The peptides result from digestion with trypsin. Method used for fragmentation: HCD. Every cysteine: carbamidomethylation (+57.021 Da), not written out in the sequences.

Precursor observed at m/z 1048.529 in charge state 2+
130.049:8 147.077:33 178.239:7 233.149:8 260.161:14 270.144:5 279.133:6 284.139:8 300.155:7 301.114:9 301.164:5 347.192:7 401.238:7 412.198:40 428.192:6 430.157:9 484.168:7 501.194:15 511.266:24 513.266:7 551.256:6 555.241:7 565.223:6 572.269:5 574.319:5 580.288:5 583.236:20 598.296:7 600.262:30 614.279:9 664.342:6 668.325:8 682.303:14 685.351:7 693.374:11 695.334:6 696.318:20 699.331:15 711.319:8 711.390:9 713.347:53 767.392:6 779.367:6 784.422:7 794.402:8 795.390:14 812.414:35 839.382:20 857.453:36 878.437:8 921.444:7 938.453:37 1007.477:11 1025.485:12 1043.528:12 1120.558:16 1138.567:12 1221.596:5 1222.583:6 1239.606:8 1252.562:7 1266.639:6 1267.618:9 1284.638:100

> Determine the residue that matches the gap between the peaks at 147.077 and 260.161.
A difference of 113.084 is observed; it matches leucine or isoleucine (L/I), residue mass 113.084.

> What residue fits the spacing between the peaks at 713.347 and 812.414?
The distance between the peaks is 99.067, which fits the residue mass of valine (V), 99.068.

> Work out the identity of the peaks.
130.049 y1-NH3, 147.077 y1, 260.161 y2, 284.139 int(WP), 300.155 int(EAV), 301.114 int(NGE), 347.192 y3, 412.198 int(PWQ), 428.192 int(PGSW), 430.157 int(NGEE), 511.266 int(PWQV), 513.266 b5, 574.319 y5, 598.296 int(PWQVS), 685.351 a7, 695.334 b7-H2O, 696.318 b7-NH3, 713.347 b7, 784.422 a8, 794.402 b8-H2O, 795.390 b8-NH3, 812.414 b8, 857.453 y7, 1043.528 y8, 1221.596 b12-H2O, 1222.583 b12-NH3, 1239.606 b12, 1267.618 y11-NH3, 1284.638 y11

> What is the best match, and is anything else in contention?
IVNGEEAVPGSWPWQVSLQ
Match confidence: 99%
Runners-up: none close

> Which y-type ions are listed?
y1, y2, y3, y5, y7, y8 and y11.

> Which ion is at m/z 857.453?
Ion y7 is the peak at m/z 857.453: the last 7 residues (PWQVSLQ), charge 1+.

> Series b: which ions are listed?
b5, b7, b8 and b12.

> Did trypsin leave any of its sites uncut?
Count: 0.